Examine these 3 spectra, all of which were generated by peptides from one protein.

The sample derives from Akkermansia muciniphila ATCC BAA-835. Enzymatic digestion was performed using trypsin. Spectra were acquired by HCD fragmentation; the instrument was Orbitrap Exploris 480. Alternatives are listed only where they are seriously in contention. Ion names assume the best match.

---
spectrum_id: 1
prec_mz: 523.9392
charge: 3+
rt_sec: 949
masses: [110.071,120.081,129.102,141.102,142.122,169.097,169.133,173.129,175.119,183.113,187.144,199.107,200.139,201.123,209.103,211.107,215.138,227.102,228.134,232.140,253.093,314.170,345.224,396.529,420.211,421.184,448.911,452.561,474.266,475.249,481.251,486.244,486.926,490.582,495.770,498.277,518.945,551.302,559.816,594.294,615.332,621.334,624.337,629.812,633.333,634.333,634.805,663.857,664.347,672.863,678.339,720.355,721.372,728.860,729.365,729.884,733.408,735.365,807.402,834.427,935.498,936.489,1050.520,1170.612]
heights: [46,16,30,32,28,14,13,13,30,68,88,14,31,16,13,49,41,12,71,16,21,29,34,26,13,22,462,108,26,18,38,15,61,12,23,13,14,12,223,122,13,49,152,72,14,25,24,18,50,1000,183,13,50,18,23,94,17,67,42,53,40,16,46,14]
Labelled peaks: 175.119 is y1+ | 232.140 is y2+ | 345.224 is y3+ | 474.266 is y4+ | 621.334 is y5+ | 807.402 is y7+ | 935.498 is y8+ | 1050.520 is y9+ | 594.294 is y10++ | 629.812 is y11++ | 420.211 is y11+++ | 678.339 is y12++ | 452.561 is y12+++ | 728.860 is y13++ | 486.244 is y13+++ | 215.138 is b2+ | 720.355 is y13-NH3++ | 187.144 is a2+ | 421.184 is int PAHD | 110.071 is H immonium | 120.081 is F immonium | 729.365 is y13++ 13C
Sequences that fit:
  ITPAHDKADFEIGR (prob. 99%)

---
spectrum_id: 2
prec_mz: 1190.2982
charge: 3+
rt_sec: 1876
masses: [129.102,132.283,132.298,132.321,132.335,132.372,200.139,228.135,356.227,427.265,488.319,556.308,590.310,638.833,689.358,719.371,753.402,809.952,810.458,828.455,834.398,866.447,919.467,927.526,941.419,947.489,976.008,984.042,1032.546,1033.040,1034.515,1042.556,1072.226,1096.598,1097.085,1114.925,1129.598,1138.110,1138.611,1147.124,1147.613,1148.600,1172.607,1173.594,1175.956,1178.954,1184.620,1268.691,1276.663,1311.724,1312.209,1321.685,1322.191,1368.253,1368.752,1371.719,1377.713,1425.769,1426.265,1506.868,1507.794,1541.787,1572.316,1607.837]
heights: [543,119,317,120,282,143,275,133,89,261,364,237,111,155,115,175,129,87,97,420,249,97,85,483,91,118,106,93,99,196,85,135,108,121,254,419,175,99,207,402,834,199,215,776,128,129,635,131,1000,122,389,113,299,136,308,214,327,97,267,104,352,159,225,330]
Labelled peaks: 488.319 is y4+ | 828.455 is y7+ | 927.526 is y8+ | 1042.556 is y9+ | 590.310 is y10++ | 1276.663 is y11+ | 638.833 is y11++ | 1377.713 is y12+ | 689.358 is y12++ | 753.402 is y13++ | 809.952 is y14++ | 1311.724 is y23++ | 1368.253 is y24++ | 1425.769 is y25++ | 228.135 is b2+ | 356.227 is b3+ | 427.265 is b4+ | 556.308 is b5+ | 719.371 is b6+ | 834.398 is b7+ | 947.489 is b8+ | 1034.515 is b9+ | 919.467 is b16++ | 976.008 is b17++ | 1032.546 is b18++ | 1096.598 is b19++ | 1147.124 is b20++ | 1321.685 is b23++ | 810.458 is y7-H2O+ | 1138.110 is b20-H2O++ | 1138.611 is b20-NH3++ | 200.139 is a2+ | 1184.620 is p-NH3+++ | 1033.040 is b18++ 13C | 1322.191 is b23++ 13C | 1368.752 is y24++ 13C | 1426.265 is y25++ 13C
Sequences that fit:
  NLKAEYDLSNNKNVSFILKTPHDVPQDILSR (prob. 99%)

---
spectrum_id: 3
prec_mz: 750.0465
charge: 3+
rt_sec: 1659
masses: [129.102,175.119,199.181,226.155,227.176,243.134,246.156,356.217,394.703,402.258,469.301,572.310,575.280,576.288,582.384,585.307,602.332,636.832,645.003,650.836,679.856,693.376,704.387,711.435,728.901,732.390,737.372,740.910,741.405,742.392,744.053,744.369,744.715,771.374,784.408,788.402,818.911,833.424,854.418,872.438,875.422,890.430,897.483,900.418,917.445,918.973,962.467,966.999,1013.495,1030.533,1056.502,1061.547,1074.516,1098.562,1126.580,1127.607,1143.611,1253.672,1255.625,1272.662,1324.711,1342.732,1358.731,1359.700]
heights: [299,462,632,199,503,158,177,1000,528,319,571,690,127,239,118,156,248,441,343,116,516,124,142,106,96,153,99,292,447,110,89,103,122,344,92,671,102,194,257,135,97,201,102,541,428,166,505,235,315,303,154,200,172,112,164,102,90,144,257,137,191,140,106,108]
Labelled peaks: 175.119 is y1+ | 576.288 is y4+ | 704.387 is y5+ | 833.424 is y6+ | 962.467 is y7+ | 1061.547 is y8+ | 1358.731 is y11+ | 679.856 is y11++ | 737.372 is y12++ | 818.911 is y13++ | 854.418 is y14++ | 966.999 is y16++ | 645.003 is y16+++ | 890.430 is b8+ | 1074.516 is b10+ | 1056.502 is b10-H2O+ | 585.307 is b11-H2O++ | 744.053 is p-H2O+++ | 744.369 is p-NH3+++
Sequences that fit:
  SDLPKAYDPSLVEEKWQSR (prob. 99%)
Likely co-fragmented peptide: LIELIEGEAERAR, 2+, precursor 749.92. Ions: 227.176 is b2+ | 246.156 is y2+ | 356.217 is b3+ | 402.258 is y3+ | 469.301 is b4+ | 582.384 is b5+ | 711.435 is b6+ | 788.402 is y7+ | 917.445 is y8+ | 1030.533 is y9+ | 1143.611 is y10+ | 1253.672 is b11+ | 1272.662 is y11+ | 1324.711 is b12+

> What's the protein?
Valine--tRNA ligase (valS, B2UMS7).

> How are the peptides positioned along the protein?
SDLPKAYDPSLVEEKWQSR (2-20), ITPAHDKADFEIGR (275-288), NLKAEYDLSNNKNVSFILKTPHDVPQDILSR (754-784).

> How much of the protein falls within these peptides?
Residue count: 64 covered of 890 total (7%).